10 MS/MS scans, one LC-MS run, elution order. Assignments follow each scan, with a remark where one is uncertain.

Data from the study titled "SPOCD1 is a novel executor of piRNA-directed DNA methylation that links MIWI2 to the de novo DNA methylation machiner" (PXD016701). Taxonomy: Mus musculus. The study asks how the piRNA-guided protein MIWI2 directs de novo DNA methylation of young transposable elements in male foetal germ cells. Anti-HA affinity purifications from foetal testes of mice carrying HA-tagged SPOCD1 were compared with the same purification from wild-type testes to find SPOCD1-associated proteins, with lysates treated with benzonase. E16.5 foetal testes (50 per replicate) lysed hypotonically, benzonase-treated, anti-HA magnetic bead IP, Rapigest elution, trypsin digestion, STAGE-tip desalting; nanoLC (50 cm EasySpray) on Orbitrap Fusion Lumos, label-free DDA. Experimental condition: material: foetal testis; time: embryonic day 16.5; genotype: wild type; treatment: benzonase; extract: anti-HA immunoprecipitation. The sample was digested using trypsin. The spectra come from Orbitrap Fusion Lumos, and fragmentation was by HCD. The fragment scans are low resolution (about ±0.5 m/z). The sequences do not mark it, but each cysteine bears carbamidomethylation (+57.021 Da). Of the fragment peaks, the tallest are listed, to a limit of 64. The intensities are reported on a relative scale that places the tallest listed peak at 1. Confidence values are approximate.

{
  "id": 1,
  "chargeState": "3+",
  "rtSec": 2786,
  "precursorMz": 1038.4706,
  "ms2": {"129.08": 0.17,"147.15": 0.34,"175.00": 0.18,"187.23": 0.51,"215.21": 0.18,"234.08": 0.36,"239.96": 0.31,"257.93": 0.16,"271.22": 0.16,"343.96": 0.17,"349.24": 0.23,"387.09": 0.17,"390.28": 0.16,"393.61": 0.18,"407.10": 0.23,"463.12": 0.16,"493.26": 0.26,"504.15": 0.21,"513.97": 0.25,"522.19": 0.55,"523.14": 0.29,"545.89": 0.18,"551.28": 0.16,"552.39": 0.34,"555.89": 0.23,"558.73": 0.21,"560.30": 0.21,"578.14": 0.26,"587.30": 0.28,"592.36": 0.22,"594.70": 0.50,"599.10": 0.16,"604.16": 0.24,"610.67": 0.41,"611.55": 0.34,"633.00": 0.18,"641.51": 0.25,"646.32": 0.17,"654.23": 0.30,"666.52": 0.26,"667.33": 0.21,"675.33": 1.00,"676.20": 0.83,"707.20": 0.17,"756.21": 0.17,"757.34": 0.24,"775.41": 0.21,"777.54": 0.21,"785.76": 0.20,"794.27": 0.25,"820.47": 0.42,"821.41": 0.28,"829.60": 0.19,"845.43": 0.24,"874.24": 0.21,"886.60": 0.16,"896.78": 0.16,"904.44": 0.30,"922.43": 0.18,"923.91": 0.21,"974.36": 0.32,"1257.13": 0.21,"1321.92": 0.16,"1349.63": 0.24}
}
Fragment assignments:
ion	m/z
y1-H2O	129.08
y1	147.15
a2	187.23
b2	215.21
y2	234.08
y3	349.24
y5	493.26
y6	592.36
b11++	594.70
y13++	675.33
y7	707.20
y8	794.27
y9-H2O	904.44
y9	922.43
y26+++	923.91
y13	1349.63
Shortlist:
  TIEKESGDTVQEETSEPNSEKSDVSGDSK at M+1 (90%)
Elemental formula: C124H202N34O59
Residues whose order the peaks leave open: T1-I2, K4-Q11, E12-E16, P17-E20, S25-G26

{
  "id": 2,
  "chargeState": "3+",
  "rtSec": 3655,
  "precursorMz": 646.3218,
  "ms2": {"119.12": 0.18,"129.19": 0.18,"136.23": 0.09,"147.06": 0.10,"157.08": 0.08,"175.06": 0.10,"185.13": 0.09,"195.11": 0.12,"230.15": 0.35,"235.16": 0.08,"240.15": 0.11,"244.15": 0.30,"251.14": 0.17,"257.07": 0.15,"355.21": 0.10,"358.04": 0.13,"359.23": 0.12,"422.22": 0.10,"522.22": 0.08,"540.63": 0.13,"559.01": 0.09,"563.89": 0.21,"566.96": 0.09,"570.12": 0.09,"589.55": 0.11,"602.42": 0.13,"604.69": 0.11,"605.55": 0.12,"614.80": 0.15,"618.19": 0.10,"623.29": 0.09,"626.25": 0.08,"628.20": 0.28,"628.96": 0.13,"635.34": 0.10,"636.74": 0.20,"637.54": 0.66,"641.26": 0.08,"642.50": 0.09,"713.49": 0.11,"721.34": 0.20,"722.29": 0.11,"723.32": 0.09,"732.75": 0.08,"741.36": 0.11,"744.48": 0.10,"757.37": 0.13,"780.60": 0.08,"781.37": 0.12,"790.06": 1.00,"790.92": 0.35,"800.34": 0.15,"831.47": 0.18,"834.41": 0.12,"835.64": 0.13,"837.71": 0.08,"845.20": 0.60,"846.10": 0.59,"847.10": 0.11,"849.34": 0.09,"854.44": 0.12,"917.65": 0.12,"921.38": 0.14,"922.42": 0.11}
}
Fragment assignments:
ion	m/z
y1	147.06
b2	230.15
y2	244.15
y3-H2O	355.21
b3	358.04
y5	602.42
y10++	626.25
y12++	741.36
y13++	790.06
y7	831.47
b7	845.20
Shortlist:
  TQQPTECFLTQTKEPK at M+1 (99%)
Elemental formula: C83H134N22O29S
Residues whose order the peaks leave open: T1-Q2, T5-E6, F8-L9, T10-Q11, T12-E14

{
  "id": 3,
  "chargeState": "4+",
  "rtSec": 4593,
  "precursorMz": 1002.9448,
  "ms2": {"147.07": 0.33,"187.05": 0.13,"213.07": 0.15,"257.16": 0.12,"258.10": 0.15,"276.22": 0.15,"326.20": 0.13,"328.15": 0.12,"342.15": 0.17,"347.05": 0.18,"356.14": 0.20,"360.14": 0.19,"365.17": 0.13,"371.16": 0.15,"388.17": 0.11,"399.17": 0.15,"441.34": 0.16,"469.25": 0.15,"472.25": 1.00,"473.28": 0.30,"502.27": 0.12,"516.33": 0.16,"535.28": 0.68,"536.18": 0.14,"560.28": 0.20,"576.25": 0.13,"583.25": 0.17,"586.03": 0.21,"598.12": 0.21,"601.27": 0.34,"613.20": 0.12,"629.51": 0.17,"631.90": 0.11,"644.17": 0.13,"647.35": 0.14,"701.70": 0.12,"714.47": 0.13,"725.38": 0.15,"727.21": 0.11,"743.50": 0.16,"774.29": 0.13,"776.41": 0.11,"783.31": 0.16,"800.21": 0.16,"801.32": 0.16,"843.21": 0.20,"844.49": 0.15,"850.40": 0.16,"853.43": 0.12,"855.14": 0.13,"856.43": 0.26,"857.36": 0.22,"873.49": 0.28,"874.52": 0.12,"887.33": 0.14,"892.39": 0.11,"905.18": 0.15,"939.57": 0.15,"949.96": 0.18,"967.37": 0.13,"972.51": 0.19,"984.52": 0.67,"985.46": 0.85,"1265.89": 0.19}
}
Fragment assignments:
ion	m/z
y1	147.07
b2-H2O	213.07
y2-H2O	258.10
y2	276.22
b3-H2O	342.15
b3	360.14
y4	472.25
y4 iso1	473.28
y9++	535.28
y5-H2O	583.25
y5	601.27
y6 or y12++	714.47
b8-NH3	801.32
y15++	887.33
y8	972.51
Shortlist:
  ETEVSKGSAESPDEGITTTEGEGECEQTPEELEPVEK at M+1 (90%)
Elemental formula: C163H259N41O74S
Residues whose order the peaks leave open: E1-E3, V4-E22, G23-T28, E30-L32, P34-V35

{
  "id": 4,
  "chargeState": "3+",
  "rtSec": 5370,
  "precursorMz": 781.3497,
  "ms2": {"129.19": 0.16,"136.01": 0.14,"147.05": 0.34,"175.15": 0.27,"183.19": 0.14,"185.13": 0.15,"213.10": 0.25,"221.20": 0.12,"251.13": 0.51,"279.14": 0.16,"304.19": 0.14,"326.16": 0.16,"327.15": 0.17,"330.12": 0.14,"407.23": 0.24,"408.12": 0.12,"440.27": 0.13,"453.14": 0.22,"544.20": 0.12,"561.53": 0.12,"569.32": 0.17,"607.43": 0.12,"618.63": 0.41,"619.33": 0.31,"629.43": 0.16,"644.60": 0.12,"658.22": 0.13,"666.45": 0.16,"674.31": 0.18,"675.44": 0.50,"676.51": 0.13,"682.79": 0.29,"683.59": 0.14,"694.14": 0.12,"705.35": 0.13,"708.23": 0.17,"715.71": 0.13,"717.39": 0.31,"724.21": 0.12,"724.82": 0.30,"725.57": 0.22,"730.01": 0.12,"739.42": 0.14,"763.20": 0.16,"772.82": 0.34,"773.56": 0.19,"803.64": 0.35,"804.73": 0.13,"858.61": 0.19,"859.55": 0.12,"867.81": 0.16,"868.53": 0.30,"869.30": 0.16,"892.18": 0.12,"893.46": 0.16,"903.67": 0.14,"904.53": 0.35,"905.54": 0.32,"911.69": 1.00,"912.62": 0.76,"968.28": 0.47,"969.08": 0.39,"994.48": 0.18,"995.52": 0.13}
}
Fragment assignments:
ion	m/z
imm. Y	136.01
y1	175.15
a2	251.13
b2	279.14
y2	304.19
b3	407.23
b5	607.43
y11++	674.31
y5	708.23
b12++	725.57
y13++	803.64
y14++	867.81
y15++	911.69
y16++	968.28
b8	994.48
b8 iso1	995.52
Shortlist:
  DYQLSEEEARVEALCDEER at M+1 (99%)
Elemental formula: C95H149N27O40S
Residues whose order the peaks leave open: D1-Y2, A9-E12, A13-L14, C15-E17

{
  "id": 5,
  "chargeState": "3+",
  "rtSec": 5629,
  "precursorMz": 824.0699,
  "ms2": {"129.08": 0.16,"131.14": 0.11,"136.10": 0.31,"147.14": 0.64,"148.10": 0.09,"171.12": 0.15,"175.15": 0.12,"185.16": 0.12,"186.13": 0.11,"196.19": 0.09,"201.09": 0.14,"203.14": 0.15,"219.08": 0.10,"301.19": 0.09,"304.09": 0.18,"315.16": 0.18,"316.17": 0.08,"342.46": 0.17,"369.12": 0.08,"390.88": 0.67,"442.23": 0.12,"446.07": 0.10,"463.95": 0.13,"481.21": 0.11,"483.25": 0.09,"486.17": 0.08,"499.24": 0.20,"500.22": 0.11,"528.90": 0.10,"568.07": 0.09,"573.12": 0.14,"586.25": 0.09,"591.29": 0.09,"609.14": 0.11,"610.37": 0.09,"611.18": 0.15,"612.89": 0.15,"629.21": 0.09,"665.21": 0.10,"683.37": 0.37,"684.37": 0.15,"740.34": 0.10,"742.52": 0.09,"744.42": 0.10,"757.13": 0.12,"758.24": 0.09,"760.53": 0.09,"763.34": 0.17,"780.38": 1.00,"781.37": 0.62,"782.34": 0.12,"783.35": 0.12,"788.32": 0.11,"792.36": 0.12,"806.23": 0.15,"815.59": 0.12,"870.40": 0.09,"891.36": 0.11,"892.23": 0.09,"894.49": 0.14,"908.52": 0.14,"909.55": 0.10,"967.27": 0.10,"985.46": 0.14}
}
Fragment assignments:
ion	m/z
imm. Y	136.10
y1	175.15
y8++	390.88
y4	442.23
y5	499.24
y6	586.25
y7	683.37
y7 iso1	684.37
b6-NH3	740.34
y8	780.38
b7	870.40
y9	908.52
b8 or y18++	985.46
Shortlist:
  QLEEQELDIYGQDQPPSGPGLR at M+1 (99%)
Elemental formula: C106H165N29O39
Residues whose order the peaks leave open: Q1-L7, D8-D13, P19-L21

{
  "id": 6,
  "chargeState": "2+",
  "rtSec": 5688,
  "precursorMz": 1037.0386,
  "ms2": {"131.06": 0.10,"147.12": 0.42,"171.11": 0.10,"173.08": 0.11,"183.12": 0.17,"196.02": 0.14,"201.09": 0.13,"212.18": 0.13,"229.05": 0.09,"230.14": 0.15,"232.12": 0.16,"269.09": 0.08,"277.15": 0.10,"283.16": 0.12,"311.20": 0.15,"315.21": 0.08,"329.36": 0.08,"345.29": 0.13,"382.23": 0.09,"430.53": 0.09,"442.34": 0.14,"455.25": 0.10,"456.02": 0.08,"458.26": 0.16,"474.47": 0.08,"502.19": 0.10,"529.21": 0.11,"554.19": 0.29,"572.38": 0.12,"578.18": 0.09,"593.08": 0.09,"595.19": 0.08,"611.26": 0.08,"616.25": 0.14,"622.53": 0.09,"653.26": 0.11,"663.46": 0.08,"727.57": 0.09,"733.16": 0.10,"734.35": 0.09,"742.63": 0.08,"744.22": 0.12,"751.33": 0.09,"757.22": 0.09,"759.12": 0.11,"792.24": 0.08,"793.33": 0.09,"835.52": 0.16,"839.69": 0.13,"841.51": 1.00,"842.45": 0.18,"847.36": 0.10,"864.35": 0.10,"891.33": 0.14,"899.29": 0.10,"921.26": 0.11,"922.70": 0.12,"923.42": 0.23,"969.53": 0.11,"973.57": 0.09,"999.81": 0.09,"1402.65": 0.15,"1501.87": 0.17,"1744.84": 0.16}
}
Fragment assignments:
ion	m/z
b3-H2O	212.18
b3	230.14
y2	232.12
b4-H2O	311.20
b4	329.36
y3	345.29
y4	458.26
y5	529.21
b7-H2O	554.19
b7	572.38
y6	616.25
b8-H2O	653.26
y7	744.22
y14++	751.33
y8	841.51
y8 iso1	842.45
y18++	922.70
y9	969.53
y13	1402.65
y14	1501.87
y17	1744.84
Shortlist:
  AGTVN[Deamidated]GAVGTQFQPQSALLGR (95%)
Elemental formula: C89H145N27O30
Precursor error: -1.2 ppm
Residues whose order the peaks leave open: A1-T3, N5-A7, G9-F12, G20-R21

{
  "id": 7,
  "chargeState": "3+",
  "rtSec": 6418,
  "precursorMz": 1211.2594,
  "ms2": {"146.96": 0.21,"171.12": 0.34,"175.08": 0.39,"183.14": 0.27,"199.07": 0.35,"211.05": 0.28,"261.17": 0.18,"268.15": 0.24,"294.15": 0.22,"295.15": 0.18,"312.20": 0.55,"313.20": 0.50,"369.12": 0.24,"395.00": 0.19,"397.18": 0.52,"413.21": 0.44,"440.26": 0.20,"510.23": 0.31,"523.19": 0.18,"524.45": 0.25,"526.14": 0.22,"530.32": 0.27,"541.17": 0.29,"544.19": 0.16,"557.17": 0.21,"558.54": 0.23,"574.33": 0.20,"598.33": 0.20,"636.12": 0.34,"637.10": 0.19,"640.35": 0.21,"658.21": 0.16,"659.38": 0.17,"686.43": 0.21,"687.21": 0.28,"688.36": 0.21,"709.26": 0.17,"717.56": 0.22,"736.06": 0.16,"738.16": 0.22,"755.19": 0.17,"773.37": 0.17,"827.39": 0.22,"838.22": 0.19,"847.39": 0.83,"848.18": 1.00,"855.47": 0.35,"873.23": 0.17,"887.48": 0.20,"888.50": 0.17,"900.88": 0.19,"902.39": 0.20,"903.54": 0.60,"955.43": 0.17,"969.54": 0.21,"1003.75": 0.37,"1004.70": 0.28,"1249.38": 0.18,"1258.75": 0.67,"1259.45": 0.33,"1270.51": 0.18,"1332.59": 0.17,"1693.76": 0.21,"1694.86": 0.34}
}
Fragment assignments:
ion	m/z
a2	171.12
y1	175.08
b2	199.07
b3-H2O	294.15
b3	312.20
b4	413.21
y9++	510.23
b5-H2O	523.19
y4	530.32
b5	541.17
b6	598.33
y11++	636.12
y6	686.43
y12++	717.56
y7	773.37
a9	827.39
y14++	847.39
b9	855.47
y8	887.48
y16++	955.43
b10 or b19++	969.54
y17++	1003.75
y11	1270.51
y14	1693.76
Shortlist:
  TPITQGTGVNFPIGEIPSQPYYHDMNSGVNLQR at M+1 (70%)
  TPITQGTGVNFPIGEIPSQ[Deamidated]PYYHDMNSGVNLQR (10%)

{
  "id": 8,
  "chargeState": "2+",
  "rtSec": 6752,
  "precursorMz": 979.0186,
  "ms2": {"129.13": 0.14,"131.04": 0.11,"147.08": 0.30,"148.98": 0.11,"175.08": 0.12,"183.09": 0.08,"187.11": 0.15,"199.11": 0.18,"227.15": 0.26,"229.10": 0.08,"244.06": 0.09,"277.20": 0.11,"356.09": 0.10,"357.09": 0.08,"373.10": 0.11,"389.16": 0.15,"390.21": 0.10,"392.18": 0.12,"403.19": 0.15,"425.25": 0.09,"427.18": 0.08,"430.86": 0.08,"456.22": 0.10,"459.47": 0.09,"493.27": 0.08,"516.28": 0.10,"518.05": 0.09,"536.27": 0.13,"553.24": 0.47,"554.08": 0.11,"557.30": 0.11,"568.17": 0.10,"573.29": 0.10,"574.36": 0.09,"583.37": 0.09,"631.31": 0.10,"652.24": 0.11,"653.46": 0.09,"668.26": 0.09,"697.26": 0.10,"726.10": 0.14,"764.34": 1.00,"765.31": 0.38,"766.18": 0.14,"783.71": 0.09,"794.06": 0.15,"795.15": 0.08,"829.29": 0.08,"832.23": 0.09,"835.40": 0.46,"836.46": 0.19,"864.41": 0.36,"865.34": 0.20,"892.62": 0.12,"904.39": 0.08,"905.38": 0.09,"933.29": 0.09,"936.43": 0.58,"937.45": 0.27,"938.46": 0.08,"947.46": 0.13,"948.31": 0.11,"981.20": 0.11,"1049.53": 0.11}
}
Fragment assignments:
ion	m/z
y1	175.08
a2	199.11
b2	227.15
b3	356.09
y4	456.22
b4	516.28
y5-NH3	536.27
y5	553.24
y5 iso1	554.08
y7	764.34
y7 iso1	765.31
y8	835.40
y8 iso1	836.46
y9	936.43
y9 iso1	937.45
y10	1049.53
Shortlist:
  LLECLDYLTAPNPPAIR at M+1 (99%)
Elemental formula: C88H142N22O26S
Residues whose order the peaks leave open: L5-Y7, P11-N12, P14-I16

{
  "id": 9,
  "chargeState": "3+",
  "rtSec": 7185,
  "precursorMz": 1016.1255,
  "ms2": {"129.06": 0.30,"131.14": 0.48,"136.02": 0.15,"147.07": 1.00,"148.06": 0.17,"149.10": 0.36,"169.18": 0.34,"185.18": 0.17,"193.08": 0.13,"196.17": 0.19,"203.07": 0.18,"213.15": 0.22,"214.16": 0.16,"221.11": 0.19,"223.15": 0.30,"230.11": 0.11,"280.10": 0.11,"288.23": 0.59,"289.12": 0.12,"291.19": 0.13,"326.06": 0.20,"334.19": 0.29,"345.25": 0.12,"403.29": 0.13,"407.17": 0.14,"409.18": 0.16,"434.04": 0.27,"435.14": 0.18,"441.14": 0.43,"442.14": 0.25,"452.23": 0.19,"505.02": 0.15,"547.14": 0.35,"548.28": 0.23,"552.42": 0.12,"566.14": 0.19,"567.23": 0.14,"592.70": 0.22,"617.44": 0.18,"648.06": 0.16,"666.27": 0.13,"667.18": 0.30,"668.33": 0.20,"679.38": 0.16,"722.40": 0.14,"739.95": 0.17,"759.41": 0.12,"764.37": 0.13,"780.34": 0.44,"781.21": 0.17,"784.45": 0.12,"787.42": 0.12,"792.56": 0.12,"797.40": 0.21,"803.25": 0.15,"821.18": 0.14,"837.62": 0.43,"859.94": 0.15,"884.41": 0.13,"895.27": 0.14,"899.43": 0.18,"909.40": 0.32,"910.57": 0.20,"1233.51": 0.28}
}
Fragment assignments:
ion	m/z
imm. Y	136.02
y2	288.23
y5++	334.19
y3	403.29
b4-H2O	434.04
b4	452.23
b5-H2O	547.14
y4	566.14
y10++	617.44
y5	667.18
y6	780.34
y6 iso1	781.21
y14++	837.62
y7	909.40
y7 iso1	910.57
y10	1233.51
Shortlist:
  SYNSICTTSNDEPDLDPVQELTYDLR at M+1 (90%)
Elemental formula: C128H197N33O51S
Residues whose order the peaks leave open: S1-S4, I5-E12, P13-D16, P17-Q19, L25-R26

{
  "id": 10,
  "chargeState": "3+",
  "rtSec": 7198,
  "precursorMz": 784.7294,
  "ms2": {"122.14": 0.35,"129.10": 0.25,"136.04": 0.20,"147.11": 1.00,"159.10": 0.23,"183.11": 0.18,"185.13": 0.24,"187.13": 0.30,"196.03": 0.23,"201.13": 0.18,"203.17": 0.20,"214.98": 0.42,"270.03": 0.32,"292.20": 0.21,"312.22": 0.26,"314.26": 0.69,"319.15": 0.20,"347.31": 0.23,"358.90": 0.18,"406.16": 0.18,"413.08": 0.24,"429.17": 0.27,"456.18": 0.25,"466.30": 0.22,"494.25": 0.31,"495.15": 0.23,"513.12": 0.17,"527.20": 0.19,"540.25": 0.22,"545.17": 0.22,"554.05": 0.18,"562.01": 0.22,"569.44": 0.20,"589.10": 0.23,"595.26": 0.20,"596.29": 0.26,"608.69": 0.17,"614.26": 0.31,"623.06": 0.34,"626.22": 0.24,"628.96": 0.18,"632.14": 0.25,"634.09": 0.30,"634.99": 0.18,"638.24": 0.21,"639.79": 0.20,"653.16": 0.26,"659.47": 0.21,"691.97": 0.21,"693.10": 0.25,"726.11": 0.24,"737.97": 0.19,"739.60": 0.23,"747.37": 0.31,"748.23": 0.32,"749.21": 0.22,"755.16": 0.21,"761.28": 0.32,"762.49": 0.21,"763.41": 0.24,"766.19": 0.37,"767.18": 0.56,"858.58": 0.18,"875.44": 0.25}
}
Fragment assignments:
ion	m/z
y1-H2O	129.10
imm. Y	136.04
y1	147.11
y2-NH3	201.13
b3-H2O	270.03
y3	319.15
y4	406.16
b5-H2O	456.18
y10++	569.44
y6	634.09
y7	747.37
y8	875.44
Shortlist:
  ATDADSNQNALLVYQIVESTAK at M+1 (75%)